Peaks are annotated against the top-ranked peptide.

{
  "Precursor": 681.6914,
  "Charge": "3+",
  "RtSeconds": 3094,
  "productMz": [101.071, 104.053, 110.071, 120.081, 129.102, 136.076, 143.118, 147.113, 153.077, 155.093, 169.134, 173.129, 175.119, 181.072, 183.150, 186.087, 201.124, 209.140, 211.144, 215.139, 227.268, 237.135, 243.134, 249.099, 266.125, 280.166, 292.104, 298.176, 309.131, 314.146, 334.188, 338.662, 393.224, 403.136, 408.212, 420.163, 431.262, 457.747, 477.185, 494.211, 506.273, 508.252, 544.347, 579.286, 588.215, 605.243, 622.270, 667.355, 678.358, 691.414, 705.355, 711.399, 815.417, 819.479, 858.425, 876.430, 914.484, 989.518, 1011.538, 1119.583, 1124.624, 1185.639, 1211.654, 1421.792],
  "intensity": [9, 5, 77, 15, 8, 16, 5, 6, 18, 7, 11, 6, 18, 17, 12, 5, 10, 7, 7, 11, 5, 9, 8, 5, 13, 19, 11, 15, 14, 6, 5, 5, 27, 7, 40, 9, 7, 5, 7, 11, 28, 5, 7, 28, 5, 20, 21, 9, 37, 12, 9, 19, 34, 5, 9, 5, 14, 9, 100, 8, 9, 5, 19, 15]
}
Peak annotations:
y1+: 175.119
y3+: 393.224
y4+: 508.252
y5+: 579.286
y6+: 678.358
y7+: 815.417
y7++: 408.212
y8+: 914.484
y8++: 457.747
y9+: 1011.538
y9++: 506.273
y10+: 1124.624
y11+: 1211.654
y13+: 1421.792
y13++: 711.399
b1+: 181.072
b2+: 309.131
b4+: 494.211
b5+: 622.270
b2-NH3+: 292.104
b3-NH3+: 420.163
b4-NH3+: 477.185
b5-NH3+: 605.243
a1+: 153.077
int. LS-CO: 173.129
int. PL-CO: 183.150
int. QG: 186.087
int. LS: 201.124
int. VH-CO: 209.140
int. PL: 211.144
int. VH: 237.135
int. PLS-H2O: 280.166
int. PLS: 298.176
int. QQG: 314.146
int. PVH: 334.188
immonium Q: 101.071
immonium H: 110.071
immonium F: 120.081
Top hit: (+43.01)-HQQGQPLSLPVHVADAFR, 90%
Modifications: carbamylation on the N-terminus
Elemental formula: C90H139N29O26
Calculated monoisotopic mass: 2042.0446 Da
Precursor error: +3.8 ppm
Bond coverage: 14 of 17
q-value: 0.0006
Neutral mass: 2042.052 Da
Order not fixed by the main ion series: Q3-G4, P6-L7, A16-F17

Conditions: The digesting enzyme was trypsin. The method of fragmentation was HCD.